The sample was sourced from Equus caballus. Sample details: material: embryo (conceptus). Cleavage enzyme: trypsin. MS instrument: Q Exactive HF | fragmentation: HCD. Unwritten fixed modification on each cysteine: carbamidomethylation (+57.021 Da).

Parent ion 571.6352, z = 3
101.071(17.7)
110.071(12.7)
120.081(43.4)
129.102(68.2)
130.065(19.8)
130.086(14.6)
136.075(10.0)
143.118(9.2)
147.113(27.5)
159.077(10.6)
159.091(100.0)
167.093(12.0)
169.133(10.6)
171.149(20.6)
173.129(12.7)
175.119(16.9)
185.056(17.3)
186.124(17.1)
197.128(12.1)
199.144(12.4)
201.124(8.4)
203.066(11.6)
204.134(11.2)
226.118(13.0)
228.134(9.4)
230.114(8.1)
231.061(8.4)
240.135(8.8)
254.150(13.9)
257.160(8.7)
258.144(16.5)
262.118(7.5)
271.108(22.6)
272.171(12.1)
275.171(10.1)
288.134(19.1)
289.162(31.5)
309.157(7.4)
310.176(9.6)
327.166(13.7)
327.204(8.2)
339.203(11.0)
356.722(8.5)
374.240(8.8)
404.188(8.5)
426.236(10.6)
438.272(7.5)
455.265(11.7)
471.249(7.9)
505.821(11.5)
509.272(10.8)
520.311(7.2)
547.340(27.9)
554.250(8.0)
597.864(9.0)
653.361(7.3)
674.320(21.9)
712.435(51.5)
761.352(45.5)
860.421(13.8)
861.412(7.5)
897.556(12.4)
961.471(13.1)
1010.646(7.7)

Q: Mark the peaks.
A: y1 (175.119); y2 (289.162); y3 (404.188); y5^2+ (309.157); y6 (674.320); y7 (761.352); y8 (860.421); y9 (961.471); b2 (199.144); b3 (327.204); b6 (653.361); b3-NH3 (310.176); a2 (171.149); int(QPT) (327.166); int(VQPT) (426.236); immonium Q (101.071)

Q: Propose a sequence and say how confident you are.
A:
- VVQPTQVTVSGNVDNR	firm